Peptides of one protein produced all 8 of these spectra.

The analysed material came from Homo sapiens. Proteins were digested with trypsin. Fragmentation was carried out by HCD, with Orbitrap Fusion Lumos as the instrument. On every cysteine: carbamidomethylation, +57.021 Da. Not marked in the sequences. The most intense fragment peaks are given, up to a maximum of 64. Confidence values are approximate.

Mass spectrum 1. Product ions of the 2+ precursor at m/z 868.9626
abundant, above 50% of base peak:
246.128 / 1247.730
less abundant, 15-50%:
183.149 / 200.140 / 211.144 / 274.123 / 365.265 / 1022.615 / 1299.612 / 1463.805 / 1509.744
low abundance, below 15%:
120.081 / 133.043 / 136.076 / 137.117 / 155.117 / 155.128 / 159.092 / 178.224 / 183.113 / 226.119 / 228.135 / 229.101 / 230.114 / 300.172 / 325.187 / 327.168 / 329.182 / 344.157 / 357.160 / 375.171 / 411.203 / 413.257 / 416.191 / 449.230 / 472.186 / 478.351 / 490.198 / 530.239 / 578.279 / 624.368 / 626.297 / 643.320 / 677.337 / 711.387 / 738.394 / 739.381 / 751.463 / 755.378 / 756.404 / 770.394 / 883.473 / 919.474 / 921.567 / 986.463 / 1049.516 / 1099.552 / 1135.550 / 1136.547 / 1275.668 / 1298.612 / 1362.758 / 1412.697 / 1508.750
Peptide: CITDPQTGLCLLPLK[+8.0142] (confidence 99%)
What each peak is: 246.128 a2 | 1247.730 y11 | 365.265 y3 | 274.123 b2 | 183.149 LP-CO internal | 1463.805 y13 | 211.144 LP internal | 1022.615 y9 | 490.198 b4 | 921.567 y8 | 375.171 b3 | 1362.758 y12 | 624.368 y11^2 | 478.351 y4 | 155.128 y1 | 226.119 PQ internal | 357.160 b3-H2O | 472.186 b4-H2O | 751.463 y6 | 986.463 b9 | 133.043 a1 | 230.114 QT internal | 327.168 PQT internal | 137.117 y1-H2O

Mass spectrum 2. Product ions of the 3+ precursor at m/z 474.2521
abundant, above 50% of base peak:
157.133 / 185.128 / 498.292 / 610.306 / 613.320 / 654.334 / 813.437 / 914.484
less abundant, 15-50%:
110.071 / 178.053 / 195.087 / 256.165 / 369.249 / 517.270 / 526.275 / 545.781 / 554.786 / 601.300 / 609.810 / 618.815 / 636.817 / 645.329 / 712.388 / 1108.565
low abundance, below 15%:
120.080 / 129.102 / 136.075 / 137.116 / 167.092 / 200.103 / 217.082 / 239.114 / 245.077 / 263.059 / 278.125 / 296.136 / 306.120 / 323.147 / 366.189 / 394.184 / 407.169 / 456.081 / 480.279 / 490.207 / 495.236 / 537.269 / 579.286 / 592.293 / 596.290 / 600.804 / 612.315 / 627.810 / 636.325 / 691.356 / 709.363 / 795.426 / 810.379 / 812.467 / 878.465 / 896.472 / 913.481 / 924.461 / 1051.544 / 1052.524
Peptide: LAQGHTTVDELAR[+10.0083] (confidence 99%)
What each peak is: 914.484 y8 | 613.320 y5 | 654.334 y12^2 | 813.437 y7 | 157.133 a2 | 185.128 b2 | 610.306 b12-NH3^2 | 498.292 y4 | 609.810 b12-H2O^2 | 712.388 y6 | 517.270 y9-H2O^2 | 645.329 y12-H2O^2 | 526.275 y9^2 | 369.249 y3 | 554.786 y10^2 | 1108.565 y10 | 545.781 y10-H2O^2 | 195.087 GH internal | 618.815 b12^2 | 110.071 immonium H | 256.165 y2 | 896.472 y8-H2O | 1051.544 y9 | 394.184 AQGH internal | 278.125 GHT-H2O internal | 323.147 QGH internal | 709.363 b7 | 691.356 b7-H2O | 245.077 DE internal | 167.092 GH-CO internal | 480.279 y4-H2O | 217.082 DE-CO internal | 200.103 AQ internal | 596.290 y5-NH3 | 296.136 GHT internal | 239.114 HT internal | 795.426 y7-H2O

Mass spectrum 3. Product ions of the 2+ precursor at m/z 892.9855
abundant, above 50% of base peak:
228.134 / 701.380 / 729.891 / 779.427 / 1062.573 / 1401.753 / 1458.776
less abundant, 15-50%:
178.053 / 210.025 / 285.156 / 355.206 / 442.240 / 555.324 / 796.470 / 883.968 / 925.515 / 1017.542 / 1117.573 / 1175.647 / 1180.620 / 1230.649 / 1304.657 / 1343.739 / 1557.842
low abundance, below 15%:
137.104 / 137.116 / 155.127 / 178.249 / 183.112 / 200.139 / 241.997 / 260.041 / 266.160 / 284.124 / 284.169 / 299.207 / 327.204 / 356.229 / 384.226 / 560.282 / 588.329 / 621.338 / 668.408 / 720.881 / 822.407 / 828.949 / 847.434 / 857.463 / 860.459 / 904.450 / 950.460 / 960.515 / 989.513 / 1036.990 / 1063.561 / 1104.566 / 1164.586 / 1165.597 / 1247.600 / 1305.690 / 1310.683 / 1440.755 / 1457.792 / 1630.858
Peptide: AGVVGPELHEQLLSAEK[+8.0142] (confidence 99%)
What each peak is: 729.891 y13^2 | 1458.776 y13 | 779.427 y14^2 | 701.380 y12^2 | 1062.573 y9 | 228.134 b3 | 1401.753 y12 | 442.240 y4 | 925.515 y8 | 1175.647 y10 | 555.324 y5 | 1343.739 b13 | 1230.649 b12 | 1557.842 y14 | 1117.573 b11 | 883.968 prec-H2O^2 | 355.206 y3 | 796.470 y7 | 284.169 y2 | 299.207 a4 | 356.229 a5 | 1630.858 b16 | 155.127 y1 | 828.949 y15^2 | 860.459 b9 | 989.513 b10 | 266.160 y2-H2O | 137.116 y1-H2O | 327.204 b4 | 588.329 y10^2 | 668.408 y6 | 1440.755 y13-H2O | 284.124 GPE internal | 720.881 y13-H2O^2 | 857.463 y16^2 | 200.139 a3 | 384.226 b5

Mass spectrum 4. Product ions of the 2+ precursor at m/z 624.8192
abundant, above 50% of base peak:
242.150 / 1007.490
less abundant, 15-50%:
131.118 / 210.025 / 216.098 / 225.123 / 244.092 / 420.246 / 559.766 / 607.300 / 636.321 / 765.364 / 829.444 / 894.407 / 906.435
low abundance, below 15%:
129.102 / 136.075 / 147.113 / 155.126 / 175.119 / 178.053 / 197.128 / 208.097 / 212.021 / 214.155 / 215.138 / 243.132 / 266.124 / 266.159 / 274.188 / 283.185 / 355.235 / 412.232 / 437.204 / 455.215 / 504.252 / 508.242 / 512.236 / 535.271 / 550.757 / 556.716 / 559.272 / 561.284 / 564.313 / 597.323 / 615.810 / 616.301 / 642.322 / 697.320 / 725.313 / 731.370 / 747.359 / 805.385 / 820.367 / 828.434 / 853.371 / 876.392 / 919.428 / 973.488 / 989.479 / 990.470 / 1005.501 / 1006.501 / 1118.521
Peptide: LQLEETDHQK[+8.0142] (confidence 99%)
What each peak is: 1007.490 y8 | 242.150 b2 | 894.407 y7 | 225.123 b2-NH3 | 765.364 y6 | 559.766 y9-NH3^2 | 420.246 y3 | 636.321 y5 | 559.272 y9-H2O^2 | 989.479 y8-H2O | 990.470 y8-NH3 | 1118.521 y9-NH3 | 876.392 y7-H2O | 355.235 b3 | 747.359 y6-H2O | 266.159 y2-NH3 | 535.271 y4 | 266.124 HQ internal | 504.252 y8^2 | 615.810 prec-H2O^2 | 283.185 y2 | 214.155 a2 | 215.138 LE-CO internal | 243.132 LE internal | 155.126 y1

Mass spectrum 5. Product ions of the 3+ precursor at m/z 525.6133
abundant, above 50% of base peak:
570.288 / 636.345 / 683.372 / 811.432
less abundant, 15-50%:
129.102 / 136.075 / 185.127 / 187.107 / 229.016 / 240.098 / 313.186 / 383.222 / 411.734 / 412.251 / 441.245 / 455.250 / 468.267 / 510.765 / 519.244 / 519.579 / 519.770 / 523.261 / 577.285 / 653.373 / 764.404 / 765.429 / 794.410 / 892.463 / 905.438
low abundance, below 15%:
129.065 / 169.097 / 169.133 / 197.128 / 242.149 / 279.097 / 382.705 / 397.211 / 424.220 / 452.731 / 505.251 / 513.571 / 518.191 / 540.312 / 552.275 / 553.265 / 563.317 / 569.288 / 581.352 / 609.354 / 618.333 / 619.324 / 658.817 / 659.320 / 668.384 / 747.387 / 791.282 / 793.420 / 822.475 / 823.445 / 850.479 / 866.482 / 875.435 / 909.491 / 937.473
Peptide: K[+8.0142]QEELQQLEQQR[+10.0083] (confidence 98%)
What each peak is: 570.288 y4 | 683.372 y5 | 636.345 b5 | 811.432 y6 | 441.245 y3 | 523.261 b4 | 764.404 b6 | 892.463 b7 | 794.410 y6-NH3 | 313.186 y2 | 185.127 y1 | 552.275 y4-H2O | 618.333 b5-H2O | 382.705 b6^2 | 242.149 LQ internal | 875.435 b7-NH3 | 505.251 b4-H2O | 424.220 y3-NH3 | 553.265 y4-NH3 | 793.420 y6-H2O | 619.324 b5-NH3 | 397.211 y6-H2O^2

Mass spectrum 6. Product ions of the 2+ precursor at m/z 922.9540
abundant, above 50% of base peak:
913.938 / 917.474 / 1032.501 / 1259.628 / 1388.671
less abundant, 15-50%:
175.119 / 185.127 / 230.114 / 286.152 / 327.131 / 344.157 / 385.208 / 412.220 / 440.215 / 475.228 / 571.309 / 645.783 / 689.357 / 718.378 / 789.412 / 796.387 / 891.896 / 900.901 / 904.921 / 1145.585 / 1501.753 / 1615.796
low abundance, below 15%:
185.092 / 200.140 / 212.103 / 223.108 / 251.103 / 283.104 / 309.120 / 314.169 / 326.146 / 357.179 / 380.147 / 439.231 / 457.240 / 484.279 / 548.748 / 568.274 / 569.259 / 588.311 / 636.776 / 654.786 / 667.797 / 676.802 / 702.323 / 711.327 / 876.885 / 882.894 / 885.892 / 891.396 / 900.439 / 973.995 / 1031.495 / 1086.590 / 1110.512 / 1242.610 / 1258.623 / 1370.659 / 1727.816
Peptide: QTNLENLDQAFSVAER[+10.0083] (confidence 99%)
What each peak is: 1259.628 y11 | 1032.501 y9 | 1388.671 y12 | 917.474 y8 | 1145.585 y10 | 718.378 y6 | 789.412 y7 | 571.309 y5 | 327.131 b3-NH3 | 1615.796 y14 | 440.215 b4-NH3 | 385.208 y3 | 1501.753 y13 | 230.114 b2 | 185.127 y1 | 344.157 b3 | 796.387 b7-NH3 | 1370.659 y12-H2O | 1242.610 y11-NH3 | 900.439 y8-NH3 | 326.146 b3-H2O | 439.231 b4-H2O | 484.279 y4 | 212.103 b2-H2O | 569.259 b5-NH3 | 1110.512 b10-NH3 | 568.274 b5-H2O | 357.179 NLE internal | 457.240 b4 | 314.169 y2

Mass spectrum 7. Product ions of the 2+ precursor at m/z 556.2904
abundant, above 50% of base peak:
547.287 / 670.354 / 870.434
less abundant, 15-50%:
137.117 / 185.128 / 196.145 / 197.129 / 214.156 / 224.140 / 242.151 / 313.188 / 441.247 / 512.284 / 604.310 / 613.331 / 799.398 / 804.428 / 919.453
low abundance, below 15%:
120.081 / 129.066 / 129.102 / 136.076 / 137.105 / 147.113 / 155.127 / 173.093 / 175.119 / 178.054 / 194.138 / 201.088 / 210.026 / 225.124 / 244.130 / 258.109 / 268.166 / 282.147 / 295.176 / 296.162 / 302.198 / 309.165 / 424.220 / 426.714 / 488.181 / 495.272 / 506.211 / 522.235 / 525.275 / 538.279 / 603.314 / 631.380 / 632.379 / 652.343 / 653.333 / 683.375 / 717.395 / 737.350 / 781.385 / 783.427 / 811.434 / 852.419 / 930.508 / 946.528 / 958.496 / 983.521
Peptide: QLAEGTAQQR[+10.0083] (confidence 99%)
What each peak is: 870.434 y8 | 670.354 y6 | 547.287 prec-H2O^2 | 799.398 b8 | 214.156 a2 | 512.284 y4 | 441.247 y3 | 242.151 b2 | 313.188 b3 | 224.140 b2-H2O | 185.128 y1 | 613.331 y5 | 201.088 AE internal | 781.385 b8-H2O | 983.521 y9 | 296.162 b3-NH3 | 652.343 y6-H2O | 424.220 b4-H2O | 295.176 b3-H2O | 852.419 y8-H2O | 653.333 b7-H2O | 225.124 b2-NH3 | 173.093 TA internal | 258.109 AEG internal | 426.714 y8-H2O^2

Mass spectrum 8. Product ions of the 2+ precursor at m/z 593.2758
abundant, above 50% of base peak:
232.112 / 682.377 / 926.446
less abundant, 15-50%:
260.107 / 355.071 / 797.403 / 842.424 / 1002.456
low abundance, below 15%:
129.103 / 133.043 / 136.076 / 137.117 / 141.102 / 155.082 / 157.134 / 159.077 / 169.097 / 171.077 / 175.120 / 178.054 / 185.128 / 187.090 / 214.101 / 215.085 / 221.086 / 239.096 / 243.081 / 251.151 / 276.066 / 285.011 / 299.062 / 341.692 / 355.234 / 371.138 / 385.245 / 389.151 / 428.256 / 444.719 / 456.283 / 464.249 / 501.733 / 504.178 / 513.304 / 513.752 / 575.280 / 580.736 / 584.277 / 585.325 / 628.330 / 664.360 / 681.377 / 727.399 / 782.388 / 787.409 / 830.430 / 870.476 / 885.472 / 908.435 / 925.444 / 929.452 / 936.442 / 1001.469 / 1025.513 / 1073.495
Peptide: CVEDPETGLR[+10.0083] (confidence 99%)
What each peak is: 682.377 y6 | 232.112 a2 | 926.446 y8 | 260.107 b2 | 797.403 y7 | 133.043 a1 | 389.151 b3 | 185.128 y1 | 456.283 y4 | 504.178 b4 | 908.435 y8-H2O | 1025.513 y9 | 341.692 y6^2 | 584.277 prec-H2O^2 | 585.325 y5 | 355.234 y3 | 664.360 y6-H2O | 371.138 b3-H2O | 159.077 TG internal

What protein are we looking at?
Plectin (PLEC, Q15149).